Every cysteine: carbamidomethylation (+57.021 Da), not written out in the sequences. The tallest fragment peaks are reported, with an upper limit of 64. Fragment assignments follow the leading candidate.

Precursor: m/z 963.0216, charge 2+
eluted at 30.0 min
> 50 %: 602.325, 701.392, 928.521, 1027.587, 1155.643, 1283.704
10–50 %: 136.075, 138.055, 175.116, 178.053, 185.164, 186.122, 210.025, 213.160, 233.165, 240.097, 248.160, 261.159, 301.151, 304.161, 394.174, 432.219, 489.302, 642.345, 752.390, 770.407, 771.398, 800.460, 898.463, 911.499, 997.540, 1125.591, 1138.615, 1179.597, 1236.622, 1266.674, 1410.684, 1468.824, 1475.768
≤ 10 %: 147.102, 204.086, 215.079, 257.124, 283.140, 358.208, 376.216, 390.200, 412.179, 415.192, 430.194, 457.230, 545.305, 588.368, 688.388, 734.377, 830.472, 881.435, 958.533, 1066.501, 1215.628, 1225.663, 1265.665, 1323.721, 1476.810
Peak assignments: [(175.116, "y1"), (185.164, "a2"), (186.122, "int GK"), (213.160, "b2"), (257.124, "int QQ"), (301.151, "int DGK"), (304.161, "y2"), (415.192, "y3-NH3"), (430.194, "int EDGK"), (432.219, "y3"), (457.230, "b4"), (545.305, "y4"), (602.325, "y5"), (642.345, "b6"), (701.392, "y6"), (752.390, "b7-H2O"), (770.407, "b7"), (800.460, "y7"), (881.435, "b8-NH3"), (898.463, "b8"), (911.499, "y8-NH3"), (928.521, "y8"), (997.540, "b9"), (1027.587, "y9"), (1125.591, "b10"), (1138.615, "y10-NH3"), (1155.643, "y10"), (1266.674, "y11-NH3"), (1283.704, "y11"), (1323.721, "b12"), (1468.824, "y13"), (1476.810, "b14-NH3")]
Matches:
  VLEDGKQQVQVVGLQER, probability 99%
Modifications: none; Formula: C82H141N25O28; Calculated monoisotopic mass: 1924.0378 Da; Precursor mass error: -4.7 ppm; Intensity explained: 67%; Bonds covered: 13 of 16; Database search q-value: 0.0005; Source protein: Kinesin-like protein KIF2A (Kif2a, P28740)

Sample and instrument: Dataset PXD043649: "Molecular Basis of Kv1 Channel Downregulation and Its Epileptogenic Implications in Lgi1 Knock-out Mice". Sample organism: Mus musculus. The sample: extract: anti-Kv1.2 immunoprecipitate (CHAPS-solubilised). Protease: trypsin. Mass spectrometer: Q Exactive.